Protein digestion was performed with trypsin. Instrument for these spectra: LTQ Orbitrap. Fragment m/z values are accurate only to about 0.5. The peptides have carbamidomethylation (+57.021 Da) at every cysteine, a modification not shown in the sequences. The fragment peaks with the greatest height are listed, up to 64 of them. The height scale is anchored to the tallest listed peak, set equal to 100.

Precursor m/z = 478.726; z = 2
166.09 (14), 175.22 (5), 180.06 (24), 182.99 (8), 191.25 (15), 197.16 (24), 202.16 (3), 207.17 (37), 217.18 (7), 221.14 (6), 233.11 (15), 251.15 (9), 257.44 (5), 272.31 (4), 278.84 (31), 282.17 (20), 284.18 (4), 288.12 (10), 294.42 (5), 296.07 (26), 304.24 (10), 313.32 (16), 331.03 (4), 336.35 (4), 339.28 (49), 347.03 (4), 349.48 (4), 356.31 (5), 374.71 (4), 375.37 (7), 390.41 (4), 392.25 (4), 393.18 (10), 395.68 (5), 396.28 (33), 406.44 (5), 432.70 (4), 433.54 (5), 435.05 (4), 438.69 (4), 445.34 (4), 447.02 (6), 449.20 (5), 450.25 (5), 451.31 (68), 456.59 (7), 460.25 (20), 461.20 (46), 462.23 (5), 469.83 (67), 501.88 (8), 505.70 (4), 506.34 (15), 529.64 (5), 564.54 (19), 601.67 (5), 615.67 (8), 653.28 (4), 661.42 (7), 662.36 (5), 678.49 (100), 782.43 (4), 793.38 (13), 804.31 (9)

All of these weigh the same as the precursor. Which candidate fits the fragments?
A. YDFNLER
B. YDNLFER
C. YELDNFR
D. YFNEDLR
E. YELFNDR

B

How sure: almost certain
Marked peaks: y(1) = 175.22, a(2) = 251.15, y(2) = 304.24, b(3) = 393.18, y(3) = 451.31, parent-18^2 = 469.83, b(4) = 506.34, y(4) = 564.54, b(5) = 653.28, y(5)-17 = 661.42, y(5) = 678.49, b(6) = 782.43, y(6) = 793.38